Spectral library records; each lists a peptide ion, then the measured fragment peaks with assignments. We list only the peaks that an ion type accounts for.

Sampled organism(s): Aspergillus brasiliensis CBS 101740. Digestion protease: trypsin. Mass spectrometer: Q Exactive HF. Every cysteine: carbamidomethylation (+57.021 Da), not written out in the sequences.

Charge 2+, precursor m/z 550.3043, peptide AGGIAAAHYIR
86.0968 100 imm(L/I)
101.0714 7 a2
110.0713 14 imm(H)
129.0656 7 b2
136.0761 12 imm(Y)
143.1175 37 internal-GI-CO
171.1124 5 internal-GI
175.1181 29 y1
186.0870 22 b3
228.1337 9 internal-GGI
271.1762 44 y2-NH3
288.2013 6 y2
299.1717 18 b4
330.1840 5 y5^2
342.2143 8 a5
370.2071 8 b5
401.2193 17 y7^2
451.2654 12 y3
486.2713 6 y9^2
514.7838 15 y10^2
588.3245 21 y4
659.3611 29 y5
730.3968 50 y6
784.4077 5 y7-NH3
801.4347 85 y7
Certainty: 99%